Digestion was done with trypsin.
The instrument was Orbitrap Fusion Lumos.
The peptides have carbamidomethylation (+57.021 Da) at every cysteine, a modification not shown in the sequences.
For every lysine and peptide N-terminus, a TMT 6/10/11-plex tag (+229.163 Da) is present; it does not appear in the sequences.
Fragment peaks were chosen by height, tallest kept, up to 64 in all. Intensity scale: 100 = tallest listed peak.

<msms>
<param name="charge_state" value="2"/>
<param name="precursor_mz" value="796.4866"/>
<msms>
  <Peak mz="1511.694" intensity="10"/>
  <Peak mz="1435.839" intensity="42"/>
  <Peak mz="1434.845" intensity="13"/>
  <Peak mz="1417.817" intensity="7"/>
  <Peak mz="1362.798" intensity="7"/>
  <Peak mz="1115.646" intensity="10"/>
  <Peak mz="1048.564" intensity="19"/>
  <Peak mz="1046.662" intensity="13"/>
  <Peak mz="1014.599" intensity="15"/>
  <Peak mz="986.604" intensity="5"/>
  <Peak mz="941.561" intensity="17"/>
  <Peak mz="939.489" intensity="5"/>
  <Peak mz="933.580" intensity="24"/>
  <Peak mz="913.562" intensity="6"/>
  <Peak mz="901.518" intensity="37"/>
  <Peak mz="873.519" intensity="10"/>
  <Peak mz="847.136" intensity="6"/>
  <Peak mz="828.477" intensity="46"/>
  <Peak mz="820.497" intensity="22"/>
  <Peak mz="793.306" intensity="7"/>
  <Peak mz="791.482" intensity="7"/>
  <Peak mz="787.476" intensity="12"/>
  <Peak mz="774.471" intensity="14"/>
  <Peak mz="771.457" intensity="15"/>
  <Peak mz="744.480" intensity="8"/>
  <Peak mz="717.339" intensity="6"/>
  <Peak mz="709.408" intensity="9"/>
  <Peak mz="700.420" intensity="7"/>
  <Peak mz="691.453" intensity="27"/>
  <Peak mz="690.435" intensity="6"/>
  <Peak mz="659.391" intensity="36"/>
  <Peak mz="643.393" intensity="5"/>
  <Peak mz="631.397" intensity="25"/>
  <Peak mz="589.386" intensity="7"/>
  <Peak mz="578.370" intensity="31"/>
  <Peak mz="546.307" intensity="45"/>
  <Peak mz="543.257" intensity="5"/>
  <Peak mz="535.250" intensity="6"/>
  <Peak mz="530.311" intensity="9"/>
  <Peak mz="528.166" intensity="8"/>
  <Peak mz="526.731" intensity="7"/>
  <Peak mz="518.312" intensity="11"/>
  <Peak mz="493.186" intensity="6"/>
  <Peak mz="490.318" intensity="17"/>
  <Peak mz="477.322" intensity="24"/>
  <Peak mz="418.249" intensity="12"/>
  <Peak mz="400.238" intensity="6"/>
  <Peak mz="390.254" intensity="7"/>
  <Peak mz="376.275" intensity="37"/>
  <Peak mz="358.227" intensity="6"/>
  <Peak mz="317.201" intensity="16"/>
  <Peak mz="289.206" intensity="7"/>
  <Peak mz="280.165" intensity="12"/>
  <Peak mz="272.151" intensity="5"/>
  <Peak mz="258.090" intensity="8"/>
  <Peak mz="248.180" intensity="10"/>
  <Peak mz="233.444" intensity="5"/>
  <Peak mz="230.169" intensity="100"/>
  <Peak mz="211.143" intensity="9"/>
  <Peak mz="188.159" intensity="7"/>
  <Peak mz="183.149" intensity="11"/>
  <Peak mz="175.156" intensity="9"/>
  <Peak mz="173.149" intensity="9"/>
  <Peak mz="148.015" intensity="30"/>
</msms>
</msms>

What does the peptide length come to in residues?
Peptide length = 10 residues.

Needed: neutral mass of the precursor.
The neutral mass is 1590.959 Da, from (m/z − 1.00728) × 2.

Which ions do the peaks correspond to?
376.275	y1 +K
477.322	y2 +T
578.370	y3 +T
691.453	y4 +L
820.497	y5 +E
933.580	y6 +L
1046.662	y7 +L
317.201	b1 +S
418.249	b2 +T
546.307	b3 +Q
659.391	b4 +L
901.518	b6 +LE
1014.599	b7 +L
1115.646	b8 +T
400.238	b2-H2O
289.206	a1
390.254	a2
518.312	a3
631.397	a4
873.519	a6
986.604	a7
787.476	p-H2O^2
230.169	cleaved tag

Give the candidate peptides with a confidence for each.
STQLLELTTK
Posterior probability: 0.99

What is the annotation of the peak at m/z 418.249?
m/z 418.249 is b2: the first 2 residues (ST), charge 1+.

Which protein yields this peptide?
Phospholipid-transporting ATPase IH (Atp11a, P98197), residues 709 to 718; the same sequence is also encoded elsewhere (other genes: 1).

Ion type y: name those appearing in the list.
y1, y2, y3, y4, y5, y6 and y7.

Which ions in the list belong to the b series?
b1, b2, b3, b4, b6, b7 and b8.